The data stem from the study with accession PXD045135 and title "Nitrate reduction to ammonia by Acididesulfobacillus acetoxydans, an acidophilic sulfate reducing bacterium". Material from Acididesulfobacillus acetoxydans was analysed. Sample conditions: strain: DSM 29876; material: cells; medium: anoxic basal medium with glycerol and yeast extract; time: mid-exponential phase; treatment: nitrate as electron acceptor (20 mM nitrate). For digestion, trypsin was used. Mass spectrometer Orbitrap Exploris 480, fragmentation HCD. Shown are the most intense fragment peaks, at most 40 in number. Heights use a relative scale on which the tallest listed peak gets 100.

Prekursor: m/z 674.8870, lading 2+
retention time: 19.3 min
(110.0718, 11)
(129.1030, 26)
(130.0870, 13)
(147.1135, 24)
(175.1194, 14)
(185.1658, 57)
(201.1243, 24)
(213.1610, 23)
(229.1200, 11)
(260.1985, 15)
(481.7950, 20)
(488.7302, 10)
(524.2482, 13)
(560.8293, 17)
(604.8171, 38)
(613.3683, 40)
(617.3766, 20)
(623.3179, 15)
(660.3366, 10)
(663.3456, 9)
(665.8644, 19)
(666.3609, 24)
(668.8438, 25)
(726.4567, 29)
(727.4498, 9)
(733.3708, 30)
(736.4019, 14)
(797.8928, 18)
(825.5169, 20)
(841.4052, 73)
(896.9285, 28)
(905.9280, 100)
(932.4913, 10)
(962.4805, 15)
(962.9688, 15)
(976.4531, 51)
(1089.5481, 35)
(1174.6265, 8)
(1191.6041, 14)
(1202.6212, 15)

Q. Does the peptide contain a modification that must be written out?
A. Negative.

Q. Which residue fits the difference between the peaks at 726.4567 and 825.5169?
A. Difference 99.0602, in line with valine (V) (residue mass 99.0684).

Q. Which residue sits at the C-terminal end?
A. Lysine, written K.

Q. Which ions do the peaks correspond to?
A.
110.0718  imm. H
129.1030  y1-H2O
130.0870  y1-NH3
147.1135  y1
201.1243  a2
229.1200  b2
260.1985  y2
481.7950  y9^2
524.2482  b5
560.8293  y11^2
613.3683  y6
617.3766  y12^2
623.3179  b6
726.4567  y7
736.4019  b7
825.5169  y8

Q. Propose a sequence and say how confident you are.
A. DIGTHVLPQAGLK - confident

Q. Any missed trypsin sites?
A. None present.

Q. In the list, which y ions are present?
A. y1, y2, y6, y7, y8, y9, y11 and y12.

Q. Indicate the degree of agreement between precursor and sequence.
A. A theoretical m/z of 674.8828 puts the error at +6.2 ppm.